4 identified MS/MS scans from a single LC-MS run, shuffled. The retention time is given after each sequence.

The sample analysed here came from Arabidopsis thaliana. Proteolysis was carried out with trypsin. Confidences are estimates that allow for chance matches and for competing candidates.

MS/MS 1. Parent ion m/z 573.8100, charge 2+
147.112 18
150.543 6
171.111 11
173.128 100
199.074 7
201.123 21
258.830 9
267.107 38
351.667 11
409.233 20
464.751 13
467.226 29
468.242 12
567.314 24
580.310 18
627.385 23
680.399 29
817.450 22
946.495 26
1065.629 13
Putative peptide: SIEHIVSAYK
P(correct): 99%
Labelled peaks:
147.11 → y1
173.13 → a2
201.12 → b2
267.11 → int. EH
409.23 → y7(2+)
464.75 → y8-H2O(2+)
467.23 → b4
468.24 → y4
567.31 → y5
580.31 → b5
680.40 → y6
817.45 → y7
946.50 → y8
tR = 40.5 min

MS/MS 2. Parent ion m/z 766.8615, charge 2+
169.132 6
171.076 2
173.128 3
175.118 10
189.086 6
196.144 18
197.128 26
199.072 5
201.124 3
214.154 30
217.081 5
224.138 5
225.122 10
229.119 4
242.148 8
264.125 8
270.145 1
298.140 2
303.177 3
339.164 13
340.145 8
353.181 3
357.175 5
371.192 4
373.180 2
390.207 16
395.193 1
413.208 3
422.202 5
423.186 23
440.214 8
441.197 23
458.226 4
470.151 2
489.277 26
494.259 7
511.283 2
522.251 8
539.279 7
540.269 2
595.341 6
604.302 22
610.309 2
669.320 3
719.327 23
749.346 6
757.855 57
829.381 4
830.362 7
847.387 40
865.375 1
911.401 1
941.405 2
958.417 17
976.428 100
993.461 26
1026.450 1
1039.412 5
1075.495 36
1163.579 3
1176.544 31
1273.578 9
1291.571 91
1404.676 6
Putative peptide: QIDTVEQDDVSQR
P(correct): 99%
Labelled peaks:
173.13 → int. TV-CO
175.12 → y1
189.09 → int. DT-CO
199.07 → int. DT-H2O
201.12 → int. TV
214.15 → a2
217.08 → int. DT
224.14 → b2-H2O
225.12 → b2-NH3
229.12 → int. ID
242.15 → b2
303.18 → y2
339.16 → b3-H2O
340.15 → b3-NH3
357.18 → b3
373.18 → y3-NH3
390.21 → y3
440.21 → b4-H2O
441.20 → b4-NH3
458.23 → b4
489.28 → y4
539.28 → b5-H2O
540.27 → b5-NH3
604.30 → y5
719.33 → y6
757.86 → p-H2O(2+)
829.38 → y7-H2O
830.36 → y7-NH3
847.39 → y7
911.40 → b8-H2O
958.42 → y8-H2O
976.43 → y8
1075.50 → y9
1176.54 → y10
1291.57 → y11
tR = 32.4 min

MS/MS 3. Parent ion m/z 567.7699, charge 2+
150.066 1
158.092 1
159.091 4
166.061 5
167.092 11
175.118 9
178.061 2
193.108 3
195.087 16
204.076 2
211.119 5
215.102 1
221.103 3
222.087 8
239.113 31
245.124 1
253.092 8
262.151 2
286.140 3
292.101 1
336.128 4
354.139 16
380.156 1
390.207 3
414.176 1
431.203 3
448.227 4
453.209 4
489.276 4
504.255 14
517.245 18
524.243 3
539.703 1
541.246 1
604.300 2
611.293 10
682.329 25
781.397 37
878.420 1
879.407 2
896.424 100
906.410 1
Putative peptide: THDVAYWSR
P(correct): 99%
Labelled peaks:
158.09 → y1-NH3
159.09 → imm W
175.12 → y1
211.12 → a2
215.10 → int. DV
221.10 → b2-H2O
239.11 → b2
245.12 → y2-NH3
253.09 → int. HD
262.15 → y2
286.14 → int. DVA
336.13 → b3-H2O
354.14 → b3
431.20 → y3-NH3
448.23 → y3
453.21 → b4
517.25 → y8(2+)
524.24 → b5
611.29 → y4
682.33 → y5
781.40 → y6
878.42 → y7-H2O
896.42 → y7
tR = 33.6 min

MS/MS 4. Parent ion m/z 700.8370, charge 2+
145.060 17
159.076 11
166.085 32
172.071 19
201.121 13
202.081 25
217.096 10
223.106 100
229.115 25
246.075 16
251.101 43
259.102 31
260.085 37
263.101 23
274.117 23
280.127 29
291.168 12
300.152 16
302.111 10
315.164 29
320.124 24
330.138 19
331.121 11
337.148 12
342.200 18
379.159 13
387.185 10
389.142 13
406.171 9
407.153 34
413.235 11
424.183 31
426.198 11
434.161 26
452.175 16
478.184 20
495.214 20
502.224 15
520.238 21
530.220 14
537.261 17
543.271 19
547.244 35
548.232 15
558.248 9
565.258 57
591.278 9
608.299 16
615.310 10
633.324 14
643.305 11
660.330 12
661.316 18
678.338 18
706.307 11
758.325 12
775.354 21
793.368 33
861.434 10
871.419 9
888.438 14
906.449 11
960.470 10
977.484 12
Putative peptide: SYSNLLDLASGNF
P(correct): 99%
Labelled peaks:
145.06 → int. SG
159.08 → int. AS
166.09 → y1
172.07 → int. GN
201.12 → int. LD-CO
202.08 → int. SN
223.11 → a2
229.12 → int. LD
251.10 → b2
259.10 → int. SGN
263.10 → y2-NH3
280.13 → y2
300.15 → int. DLA
315.16 → int. SNL
320.12 → b3-H2O
330.14 → int. ASGN
337.15 → y3
342.20 → int. LLD
387.19 → int. DLAS
406.17 → y4-H2O
407.15 → y4-NH3
413.24 → int. LDLA
424.18 → y4
434.16 → b4-H2O
452.18 → b4
478.18 → y5-NH3
495.21 → y5
537.26 → a5
547.24 → b5-H2O
548.23 → b5-NH3
565.26 → b5
591.28 → y6-NH3
608.30 → y6
660.33 → b6-H2O
661.32 → b6-NH3
678.34 → b6
706.31 → y7-NH3
775.35 → b7-H2O
793.37 → b7
888.44 → b8-H2O
906.45 → b8
960.47 → b9-NH3
977.48 → b9
tR = 45.7 min